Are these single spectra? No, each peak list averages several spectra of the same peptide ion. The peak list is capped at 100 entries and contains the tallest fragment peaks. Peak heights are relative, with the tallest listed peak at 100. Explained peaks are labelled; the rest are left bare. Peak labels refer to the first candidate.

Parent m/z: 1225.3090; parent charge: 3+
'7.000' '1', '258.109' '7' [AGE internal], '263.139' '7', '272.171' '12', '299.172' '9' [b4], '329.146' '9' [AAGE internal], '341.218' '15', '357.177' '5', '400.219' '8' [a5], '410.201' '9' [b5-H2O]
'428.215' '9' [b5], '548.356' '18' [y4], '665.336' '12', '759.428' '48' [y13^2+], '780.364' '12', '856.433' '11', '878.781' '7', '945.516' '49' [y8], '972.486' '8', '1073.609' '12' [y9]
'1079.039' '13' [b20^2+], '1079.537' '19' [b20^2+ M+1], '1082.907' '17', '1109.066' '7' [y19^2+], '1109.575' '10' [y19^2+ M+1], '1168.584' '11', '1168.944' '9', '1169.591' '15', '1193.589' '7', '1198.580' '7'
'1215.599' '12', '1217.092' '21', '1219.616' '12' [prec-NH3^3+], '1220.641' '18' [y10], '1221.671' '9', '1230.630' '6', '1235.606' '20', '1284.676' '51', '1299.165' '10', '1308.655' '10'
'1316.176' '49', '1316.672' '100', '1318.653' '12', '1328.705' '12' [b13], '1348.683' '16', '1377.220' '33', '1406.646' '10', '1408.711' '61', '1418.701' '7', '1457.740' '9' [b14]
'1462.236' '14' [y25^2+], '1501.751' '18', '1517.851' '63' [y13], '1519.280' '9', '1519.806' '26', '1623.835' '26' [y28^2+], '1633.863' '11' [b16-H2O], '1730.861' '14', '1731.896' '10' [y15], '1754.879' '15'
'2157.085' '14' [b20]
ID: VAAGEPLLAQQHIEGHYQVDPSLFKPNADFLLR
Probability correct: 0.90
Runners-up: n/a
Modifications: none | Chemical formula: C168H257N45O48 | Matched intensity: 38% | Bonds covered: 11 of 32 | Protein match: LexA repressor (lexA, P0A7C2) | Organism: Escherichia coli | Residues whose order the peaks leave open: V1-G4, P6-L8, A9-I13, G15-Q18, V19-D20, P21-L23, P26-D29, F30-R33

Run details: The sample under study is from Escherichia coli. Which fragmentation method? HCD.